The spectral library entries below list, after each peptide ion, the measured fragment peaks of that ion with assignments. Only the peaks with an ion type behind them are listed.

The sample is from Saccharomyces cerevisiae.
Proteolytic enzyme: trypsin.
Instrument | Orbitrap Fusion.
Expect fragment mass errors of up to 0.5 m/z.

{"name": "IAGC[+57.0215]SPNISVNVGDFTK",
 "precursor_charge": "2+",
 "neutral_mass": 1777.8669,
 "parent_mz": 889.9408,
 "peaks": [[395.20,18,"y3"],[489.17,17,"b5"],[567.23,44,"y5"],[588.36,29,"y11-H2O(2+)"],[597.20,43,"y11(2+)"],[666.30,40,"y6"],[780.38,76,"y7"],[798.31,63,"y15(2+)"],[966.58,100,"y9"],[981.53,17,"b10-H2O"],[1062.51,28,"y10-NH3"],[1113.41,51,"b11"],[1114.30,28,"b11 isotope"],[1193.51,23,"y11"],[1194.57,28,"b12-H2O"],[1290.68,65,"y12"],[1291.82,45,"y12 isotope"],[1377.73,34,"y13"],[1378.71,7,"y13 isotope"],[1503.77,17,"a15"],[1514.64,5,"b15-NH3"]]}
Certainty: 99%